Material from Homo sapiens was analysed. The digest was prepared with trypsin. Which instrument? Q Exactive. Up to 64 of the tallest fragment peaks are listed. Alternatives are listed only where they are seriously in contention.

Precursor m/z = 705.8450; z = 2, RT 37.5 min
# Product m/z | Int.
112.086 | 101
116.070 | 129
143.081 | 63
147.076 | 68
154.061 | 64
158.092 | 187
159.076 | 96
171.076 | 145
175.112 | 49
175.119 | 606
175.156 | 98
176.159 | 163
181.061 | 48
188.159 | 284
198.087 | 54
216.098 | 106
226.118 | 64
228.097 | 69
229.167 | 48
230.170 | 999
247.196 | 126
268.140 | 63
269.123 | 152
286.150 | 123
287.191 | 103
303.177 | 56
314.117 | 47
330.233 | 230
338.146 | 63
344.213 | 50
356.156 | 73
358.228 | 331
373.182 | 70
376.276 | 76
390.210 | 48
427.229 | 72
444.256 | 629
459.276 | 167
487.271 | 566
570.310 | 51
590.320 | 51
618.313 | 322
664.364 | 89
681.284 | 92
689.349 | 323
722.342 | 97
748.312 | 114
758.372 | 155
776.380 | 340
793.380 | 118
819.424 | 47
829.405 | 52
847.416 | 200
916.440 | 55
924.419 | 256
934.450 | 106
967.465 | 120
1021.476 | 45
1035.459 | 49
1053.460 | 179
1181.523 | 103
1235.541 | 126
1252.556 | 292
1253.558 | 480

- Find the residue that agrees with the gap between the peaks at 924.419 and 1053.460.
  That is a gap of 129.041, so it matches glutamate (E) (residue mass 129.043).

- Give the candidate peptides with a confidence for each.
  [TMT6plex]-QEMASASSSQR
Confidence in the match: confident

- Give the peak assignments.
  imm. R-NH3 112.09; y1-NH3 158.09; int(AS) 159.08; y1 175.12; int(SQ-H2O) 198.09; int(SQ) 216.10; whole tag 230.17; y2-NH3 286.15; y2 303.18; a1 330.23; b1 358.23; y3-NH3 373.18; y3 390.21; a2 459.28; b2 487.27; a3 590.32; b3 618.31; b4 689.35; y7 722.34; b5-H2O 758.37; b5 776.38; y8 793.38; a6 819.42; b6-H2O 829.41; b6 847.42; b7-H2O 916.44; y9 924.42; b7 934.45; b8 1021.48; y10-H2O 1035.46; y10 1053.46